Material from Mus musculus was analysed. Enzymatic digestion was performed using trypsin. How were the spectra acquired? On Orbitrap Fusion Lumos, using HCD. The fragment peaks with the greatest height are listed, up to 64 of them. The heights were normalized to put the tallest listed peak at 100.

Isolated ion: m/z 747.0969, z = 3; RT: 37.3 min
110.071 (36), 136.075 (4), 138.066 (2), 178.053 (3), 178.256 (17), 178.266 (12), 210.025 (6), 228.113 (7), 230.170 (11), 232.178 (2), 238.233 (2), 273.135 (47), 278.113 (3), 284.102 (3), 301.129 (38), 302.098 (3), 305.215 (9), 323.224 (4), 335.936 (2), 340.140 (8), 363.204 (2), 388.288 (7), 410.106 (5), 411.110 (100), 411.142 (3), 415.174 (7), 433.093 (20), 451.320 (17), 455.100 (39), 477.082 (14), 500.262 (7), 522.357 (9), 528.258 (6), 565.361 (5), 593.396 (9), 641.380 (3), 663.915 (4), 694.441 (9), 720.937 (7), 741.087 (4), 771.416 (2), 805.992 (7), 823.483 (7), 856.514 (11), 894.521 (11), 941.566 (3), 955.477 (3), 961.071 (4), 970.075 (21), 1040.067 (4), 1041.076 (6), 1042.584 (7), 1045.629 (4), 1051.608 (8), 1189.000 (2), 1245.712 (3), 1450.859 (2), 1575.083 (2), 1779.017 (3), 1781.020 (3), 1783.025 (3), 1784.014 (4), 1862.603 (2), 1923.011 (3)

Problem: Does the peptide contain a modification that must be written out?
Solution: Yes, record a TMTpro tag on K10 and a TMTpro tag on K16.

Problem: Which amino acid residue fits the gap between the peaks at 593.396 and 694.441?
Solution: Gap of 101.045 observed, consistent with residue mass 101.048 for threonine (T).

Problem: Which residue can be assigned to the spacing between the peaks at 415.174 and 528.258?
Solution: A difference of 113.084 is observed; it matches leucine or isoleucine (L/I), residue mass 113.084.

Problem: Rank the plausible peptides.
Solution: HYGGLTGLNK(tmtpro)AETAAK(tmtpro) [0.99]

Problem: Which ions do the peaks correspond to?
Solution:
451.32: y1 +K(tmtpro)
522.36: y2 +A
593.40: y3 +A
694.44: y4 +T
823.48: y5 +E
894.52: y6 +A
663.92: y7 2+ +K(tmtpro)
720.94: y8 2+ +N
805.99: y10 2+ +GL
856.51: y11 2+ +T
941.57: y13 2+ +GL
970.08: y14 2+ +G
1051.61: y15 2+ +Y
301.13: b2 +HY
415.17: b4 +GG
528.26: b5 +L
961.07: y14-H2O 2+
340.14: b3-H2O
273.14: a2
500.26: a5
741.09: prec-H2O 3+
278.11: int. YGG
110.07: H immonium
136.08: Y immonium
305.22: whole tag